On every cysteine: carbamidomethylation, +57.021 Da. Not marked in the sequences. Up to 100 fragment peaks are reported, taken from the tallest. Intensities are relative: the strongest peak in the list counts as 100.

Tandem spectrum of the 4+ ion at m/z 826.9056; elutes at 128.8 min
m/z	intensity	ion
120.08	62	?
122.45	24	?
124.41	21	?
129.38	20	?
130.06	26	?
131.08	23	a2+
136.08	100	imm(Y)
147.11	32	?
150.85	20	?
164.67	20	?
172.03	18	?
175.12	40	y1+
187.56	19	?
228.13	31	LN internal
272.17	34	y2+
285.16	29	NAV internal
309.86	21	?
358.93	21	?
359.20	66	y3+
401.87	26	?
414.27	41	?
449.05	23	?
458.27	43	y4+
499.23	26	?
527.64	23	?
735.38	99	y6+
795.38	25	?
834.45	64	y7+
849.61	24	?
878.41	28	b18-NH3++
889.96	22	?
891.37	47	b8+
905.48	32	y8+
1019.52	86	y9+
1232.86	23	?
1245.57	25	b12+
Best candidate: SAEYMTHAPLGSLNSVGGVATEINAVNYVSPR (prob. 0.90)
PTMs: none
Theoretical neutral mass: 3303.6194 Da
Bond coverage: 10 of 31
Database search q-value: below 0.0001

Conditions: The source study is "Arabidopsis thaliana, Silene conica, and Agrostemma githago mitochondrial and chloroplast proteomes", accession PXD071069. Sample conditions: organism: Arabidopsis thaliana; strain: Col-0; material: purified chloroplasts from rosette leaves; time: about 9 weeks after sowing; medium: potting mix, short day (10 h light); extract: PreOmics iST lysis, S-trap tryptic digest. Protein digestion was performed with trypsin. Acquisition: HCD on Q Exactive HF.